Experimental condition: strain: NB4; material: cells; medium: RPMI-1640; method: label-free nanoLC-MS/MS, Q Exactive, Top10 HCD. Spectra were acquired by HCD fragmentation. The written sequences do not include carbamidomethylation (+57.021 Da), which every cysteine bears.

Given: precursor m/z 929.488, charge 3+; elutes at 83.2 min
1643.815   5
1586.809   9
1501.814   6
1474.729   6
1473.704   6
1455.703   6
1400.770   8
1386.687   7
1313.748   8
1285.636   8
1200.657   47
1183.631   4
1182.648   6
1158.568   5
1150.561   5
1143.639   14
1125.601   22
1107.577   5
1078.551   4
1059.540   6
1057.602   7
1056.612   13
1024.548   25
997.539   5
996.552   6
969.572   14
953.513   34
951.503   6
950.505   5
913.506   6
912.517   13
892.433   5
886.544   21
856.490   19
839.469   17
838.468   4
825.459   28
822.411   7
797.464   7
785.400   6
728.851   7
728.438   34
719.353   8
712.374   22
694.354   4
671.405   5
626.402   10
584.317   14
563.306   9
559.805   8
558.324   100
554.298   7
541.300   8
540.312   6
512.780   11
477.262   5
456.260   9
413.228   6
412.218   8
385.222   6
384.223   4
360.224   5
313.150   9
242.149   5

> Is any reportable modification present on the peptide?
The answer is no.

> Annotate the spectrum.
[(360.22, "y3 +NVK"), (558.32, "y5 +PT"), (671.41, "y6 +L"), (728.44, "y7 +G"), (856.49, "y8 +Q"), (969.57, "y9 +I"), (1056.61, "y10 +S"), (1143.64, "y11 +S"), (1200.66, "y12 +G"), (1313.75, "y13 +L"), (1400.77, "y14 +S"), (1501.81, "y15 +T"), (385.22, "b3 +RDI"), (456.26, "b4 +A"), (584.32, "b5 +Q"), (712.37, "b6 +Q"), (825.46, "b7 +L"), (413.23, "b7²⁺"), (953.51, "b8 +Q"), (477.26, "b8²⁺"), (1024.55, "b9 +A"), (512.78, "b9²⁺"), (1125.60, "b10 +T"), (563.31, "b10²⁺"), (1285.64, "b11 +C"), (1386.69, "b12 +T"), (1473.70, "b13 +S"), (1586.81, "b14 +L"), (1643.82, "b15 +G"), (822.41, "b15²⁺"), (540.31, "y5-H2O"), (541.30, "y5-NH3"), (838.47, "y8-H2O"), (839.47, "y8-NH3"), (1182.65, "y12-H2O"), (1183.63, "y12-NH3"), (694.35, "b6-H2O"), (1107.58, "b10-H2O"), (554.30, "b10-H2O²⁺"), (1455.70, "b13-H2O"), (728.85, "b13-NH3²⁺"), (785.40, "b14-NH3²⁺"), (797.46, "a7"), (996.55, "a9"), (242.15, "int. QL"), (313.15, "int. PTN"), (412.22, "int. PTNV")]

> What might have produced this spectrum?
1) RDIAQQLQATCTSLGSSIQGLPTNVK - near certain, 99%